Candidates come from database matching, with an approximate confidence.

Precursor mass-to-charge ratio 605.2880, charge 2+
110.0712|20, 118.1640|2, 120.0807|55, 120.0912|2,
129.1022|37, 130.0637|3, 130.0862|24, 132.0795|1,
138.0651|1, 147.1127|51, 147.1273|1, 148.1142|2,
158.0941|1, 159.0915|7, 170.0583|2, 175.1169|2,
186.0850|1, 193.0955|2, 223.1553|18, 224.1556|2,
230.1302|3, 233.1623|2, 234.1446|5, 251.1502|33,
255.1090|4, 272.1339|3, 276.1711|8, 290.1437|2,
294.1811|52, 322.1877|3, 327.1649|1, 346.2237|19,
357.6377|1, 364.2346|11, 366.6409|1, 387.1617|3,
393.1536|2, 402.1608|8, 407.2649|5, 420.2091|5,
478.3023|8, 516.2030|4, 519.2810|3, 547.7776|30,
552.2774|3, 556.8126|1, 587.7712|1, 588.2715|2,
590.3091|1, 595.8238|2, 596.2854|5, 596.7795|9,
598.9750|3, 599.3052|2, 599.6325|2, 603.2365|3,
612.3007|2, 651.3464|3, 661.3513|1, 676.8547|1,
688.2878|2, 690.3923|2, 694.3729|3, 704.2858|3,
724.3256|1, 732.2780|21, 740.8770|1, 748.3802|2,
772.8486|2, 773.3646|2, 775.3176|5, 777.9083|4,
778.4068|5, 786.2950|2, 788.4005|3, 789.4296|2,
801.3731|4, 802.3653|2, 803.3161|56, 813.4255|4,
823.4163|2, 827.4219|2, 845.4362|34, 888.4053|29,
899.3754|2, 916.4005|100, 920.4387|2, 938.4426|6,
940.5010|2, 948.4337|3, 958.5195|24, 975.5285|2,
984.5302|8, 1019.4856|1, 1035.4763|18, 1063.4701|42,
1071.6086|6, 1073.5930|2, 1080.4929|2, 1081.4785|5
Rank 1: DRDESEALFK
Chance of being right: 0.90
Other possibilities: none
Theoretical neutral mass: 1208.5673 Da
Residues whose order the peaks leave open: none
Ions assigned: 120.0807: immonium F, 129.1022: y1-H2O, 130.0862: y1-NH3, 147.1127: y1, 148.1142: y1 13C, 255.1090: b2-NH3, 272.1339: b2, 276.1711: y2-H2O, 294.1811: y2, 357.6377: b6-H2O++, 366.6409: b6++, 387.1617: b3, 393.1536: b7-H2O++, 402.1608: b7++, 407.2649: y3, 478.3023: y4, 516.2030: b4, 547.7776: y9++, 596.2854: p-H2O++, 596.7795: p-NH3++, 603.2365: b5, 694.3729: y6, 704.2858: a6, 732.2780: b6, 775.3176: a7, 786.2950: b7-NH3, 803.3161: b7, 823.4163: y7, 888.4053: a8, 899.3754: b8-NH3, 916.4005: b8, 920.4387: y8-H2O, 938.4426: y8, 1035.4763: a9, 1063.4701: b9
Probably mixed in: HLLPSAAVGESK [z=2] - 234.1446: y2, 251.1502: b2, 364.2346: b3, 420.2091: y4, 661.3513: y7, 690.3923: b7, 748.3802: y8, 845.4362: y9, 958.5195: y10, 975.5285: b10, 1071.6086: y11

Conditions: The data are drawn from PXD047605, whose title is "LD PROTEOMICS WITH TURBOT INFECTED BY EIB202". The sample was prepared from Scophthalmus maximus. Sample details: material: liver lipid droplets; time: 48 hours post-injection; treatment: PBS injection (control). Peptides were produced with trypsin as the protease. Instrument: Q Exactive HF (fragmentation by HCD).